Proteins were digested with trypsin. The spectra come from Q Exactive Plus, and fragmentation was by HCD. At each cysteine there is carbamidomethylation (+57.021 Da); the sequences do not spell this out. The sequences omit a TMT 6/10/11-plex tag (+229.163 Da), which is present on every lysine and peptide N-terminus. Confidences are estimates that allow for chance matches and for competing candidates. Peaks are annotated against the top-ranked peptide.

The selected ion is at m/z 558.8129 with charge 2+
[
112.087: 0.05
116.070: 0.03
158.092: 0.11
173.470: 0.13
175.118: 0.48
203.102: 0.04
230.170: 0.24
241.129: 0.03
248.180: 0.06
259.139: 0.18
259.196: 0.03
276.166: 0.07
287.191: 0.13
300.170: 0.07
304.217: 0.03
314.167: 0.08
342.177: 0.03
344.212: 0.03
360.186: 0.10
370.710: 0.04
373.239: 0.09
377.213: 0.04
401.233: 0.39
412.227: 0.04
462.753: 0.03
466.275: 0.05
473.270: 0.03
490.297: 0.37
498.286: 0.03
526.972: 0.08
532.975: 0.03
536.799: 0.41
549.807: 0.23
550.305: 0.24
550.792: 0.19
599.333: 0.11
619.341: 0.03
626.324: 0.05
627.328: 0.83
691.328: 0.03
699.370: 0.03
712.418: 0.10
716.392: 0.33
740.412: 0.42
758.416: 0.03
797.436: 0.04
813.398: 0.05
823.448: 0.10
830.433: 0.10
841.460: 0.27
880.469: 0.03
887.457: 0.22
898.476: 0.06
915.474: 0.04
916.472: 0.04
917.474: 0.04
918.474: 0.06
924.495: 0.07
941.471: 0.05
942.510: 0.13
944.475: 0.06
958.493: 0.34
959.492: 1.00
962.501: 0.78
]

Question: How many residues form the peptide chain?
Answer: It has 8 residues.

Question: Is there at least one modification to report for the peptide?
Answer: Modifications to report: none.

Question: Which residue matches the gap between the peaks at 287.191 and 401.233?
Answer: Gap of 114.042 observed, consistent with residue mass 114.043 for asparagine (N).

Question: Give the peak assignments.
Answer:
immonium R-NH3 112.09
y1-NH3 158.09
y1 175.12
int. TT 203.10
tag ion 230.17
y2-NH3 259.14
a1 259.20
y2 276.17
b1 287.19
y3-NH3 360.19
a2 373.24
y3 377.21
b2 401.23
y4-NH3 473.27
y4 490.30
b3 498.29
p-H2O++ 549.81
p-H2O++ iso1 550.31
a4 599.33
y5 619.34
b4 627.33
y6-NH3 699.37
a5 712.42
y6 716.39
b5 740.41
b6-H2O 823.45
y7 830.43
b6 841.46
b7-H2O 924.50
b7 942.51

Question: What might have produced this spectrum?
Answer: GNPELTTR (very high)

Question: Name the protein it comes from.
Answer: Transcription factor BYE1 (CTHT_0064100, G0SEK8, Chaetomium thermophilum), residues 381 to 388.